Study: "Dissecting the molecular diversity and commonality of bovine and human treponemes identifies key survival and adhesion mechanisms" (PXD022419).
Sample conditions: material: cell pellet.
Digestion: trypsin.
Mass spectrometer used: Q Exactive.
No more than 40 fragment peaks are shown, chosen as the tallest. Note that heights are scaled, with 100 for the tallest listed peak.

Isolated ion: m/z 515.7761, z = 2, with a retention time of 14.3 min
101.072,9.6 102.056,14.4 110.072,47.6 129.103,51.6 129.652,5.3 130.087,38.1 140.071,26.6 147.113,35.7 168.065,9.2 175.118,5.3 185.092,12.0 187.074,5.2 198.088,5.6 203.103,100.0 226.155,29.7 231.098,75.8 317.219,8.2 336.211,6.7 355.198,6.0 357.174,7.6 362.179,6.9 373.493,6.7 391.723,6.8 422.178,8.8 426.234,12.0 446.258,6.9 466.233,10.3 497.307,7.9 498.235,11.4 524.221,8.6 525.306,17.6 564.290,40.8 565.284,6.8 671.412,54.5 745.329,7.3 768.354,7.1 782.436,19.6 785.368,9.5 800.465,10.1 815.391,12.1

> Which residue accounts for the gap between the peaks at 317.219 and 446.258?
The separation is 129.039, consistent with glutamate (E) at residue mass 129.043.

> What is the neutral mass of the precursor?
It comes to 1029.538 Da, via (m/z − 1.00728) × 2.

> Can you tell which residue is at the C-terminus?
Lysine, K.

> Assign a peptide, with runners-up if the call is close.
TEEPKEAVK [near certain]

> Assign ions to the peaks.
{"imm E": 102.056, "y1-H2O": 129.103, "y1-NH3": 130.087, "y1": 147.113, "a2": 203.103, "PK internal": 226.155, "b2": 231.098, "y3": 317.219, "y6++": 336.211, "EPK internal": 355.198, "y7-H2O++": 391.723, "PKEA internal": 426.234, "y4": 446.258, "PKEAV internal": 525.306, "y6": 671.412, "y7-H2O": 782.436, "b7": 785.368}

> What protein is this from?
Cytochrome c-type biogenesis protein H TPR domain-containing protein (HMPREF9195_01788, A0AA87NQN6, Treponema medium), residues 517 to 525.

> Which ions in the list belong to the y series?
y1, y3, y4 and y6.